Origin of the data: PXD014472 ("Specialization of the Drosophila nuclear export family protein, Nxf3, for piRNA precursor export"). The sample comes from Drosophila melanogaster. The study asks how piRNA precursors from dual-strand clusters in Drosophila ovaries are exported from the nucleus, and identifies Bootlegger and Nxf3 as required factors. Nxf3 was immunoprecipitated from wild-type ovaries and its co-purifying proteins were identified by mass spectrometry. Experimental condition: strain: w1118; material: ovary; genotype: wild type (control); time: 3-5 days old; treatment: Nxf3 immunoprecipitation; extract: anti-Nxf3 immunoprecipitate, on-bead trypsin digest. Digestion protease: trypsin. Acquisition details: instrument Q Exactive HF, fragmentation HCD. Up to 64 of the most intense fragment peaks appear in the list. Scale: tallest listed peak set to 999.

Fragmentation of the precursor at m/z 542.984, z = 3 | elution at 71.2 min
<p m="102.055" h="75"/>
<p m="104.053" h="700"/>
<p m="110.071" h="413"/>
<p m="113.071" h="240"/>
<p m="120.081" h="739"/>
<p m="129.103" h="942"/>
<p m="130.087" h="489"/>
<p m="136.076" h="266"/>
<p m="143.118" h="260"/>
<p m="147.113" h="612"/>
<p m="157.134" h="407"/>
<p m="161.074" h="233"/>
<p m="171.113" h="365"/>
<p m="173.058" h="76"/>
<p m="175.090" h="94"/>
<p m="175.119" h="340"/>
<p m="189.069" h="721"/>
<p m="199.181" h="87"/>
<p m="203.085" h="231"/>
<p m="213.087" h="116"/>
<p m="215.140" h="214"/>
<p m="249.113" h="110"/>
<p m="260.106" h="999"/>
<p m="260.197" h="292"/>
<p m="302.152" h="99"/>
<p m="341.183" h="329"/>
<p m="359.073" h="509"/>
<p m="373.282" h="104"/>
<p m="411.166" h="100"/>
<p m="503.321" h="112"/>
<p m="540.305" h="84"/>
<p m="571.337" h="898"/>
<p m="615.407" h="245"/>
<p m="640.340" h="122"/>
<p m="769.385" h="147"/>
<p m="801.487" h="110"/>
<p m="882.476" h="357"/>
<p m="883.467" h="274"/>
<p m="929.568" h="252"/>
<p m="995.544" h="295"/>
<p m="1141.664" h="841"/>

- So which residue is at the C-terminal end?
  K (lysine).

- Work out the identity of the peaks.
  y1 = 147.113, y2 = 260.197, y3 = 373.282, y5 = 615.407, y6 = 801.487, y9 = 1141.664, y9(2+) = 571.337, b2 = 171.113, b3 = 302.152, y1-18 = 129.103, y1-17 = 130.087, a2 = 143.118, int(GMA) = 260.106, int(PDK) = 341.183, int(PDKWIE) = 769.385, E immonium = 102.055, M immonium = 104.053

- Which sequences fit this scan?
    LGMAIPDKWIELLK, firm

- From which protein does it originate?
  1,4-alpha-glucan branching enzyme (AGBE-RA, U3NIM6), residues 459 to 472 (not unique: other genes encoding it, 2).